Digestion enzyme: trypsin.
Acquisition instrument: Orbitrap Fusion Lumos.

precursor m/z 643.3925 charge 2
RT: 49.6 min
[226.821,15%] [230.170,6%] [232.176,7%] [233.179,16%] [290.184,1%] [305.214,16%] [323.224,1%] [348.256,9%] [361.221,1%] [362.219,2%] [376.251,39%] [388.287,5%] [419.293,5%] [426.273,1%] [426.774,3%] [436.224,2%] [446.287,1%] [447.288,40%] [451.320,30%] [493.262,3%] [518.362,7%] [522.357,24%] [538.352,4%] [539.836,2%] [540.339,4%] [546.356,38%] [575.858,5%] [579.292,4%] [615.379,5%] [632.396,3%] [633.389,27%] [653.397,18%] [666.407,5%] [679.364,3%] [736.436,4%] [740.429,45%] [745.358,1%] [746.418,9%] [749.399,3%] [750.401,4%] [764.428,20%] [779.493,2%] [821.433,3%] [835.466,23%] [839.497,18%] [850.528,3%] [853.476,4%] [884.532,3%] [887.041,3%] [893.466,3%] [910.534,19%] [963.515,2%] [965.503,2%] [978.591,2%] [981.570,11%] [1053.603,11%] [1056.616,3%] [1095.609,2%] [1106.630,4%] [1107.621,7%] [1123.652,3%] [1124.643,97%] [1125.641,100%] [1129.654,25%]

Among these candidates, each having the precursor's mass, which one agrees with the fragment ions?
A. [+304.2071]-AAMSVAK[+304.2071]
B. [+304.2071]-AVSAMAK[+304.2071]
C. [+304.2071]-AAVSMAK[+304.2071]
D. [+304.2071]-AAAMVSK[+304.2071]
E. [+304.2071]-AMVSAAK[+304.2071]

C
Matched b and y ions: 8 for A, 8 for B, 12 for C, 7 for D and 7 for E.

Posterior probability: 99%
Interpreted peaks: {"y4": 740.429, "b2": 447.288, "b1": 376.251, "b3": 546.356, "y1": 451.320, "b4": 633.389, "y2": 522.357, "b6": 835.466, "b5": 764.428, "y6": 910.534, "y3": 653.397, "y5": 839.497, "whole tag": 305.214, "a1": 348.256, "b5-H2O": 746.418, "a3": 518.362, "b4-H2O": 615.379, "a2": 419.293, "a5": 736.436}
Likely co-fragmented peptide: [+304.2071]-K[+304.2071]DVQALQSK[+304.2071], 3+, precursor 643.74. Ions: y2 538.352, y3 666.407, y4 779.493, y5 850.528, y6 978.591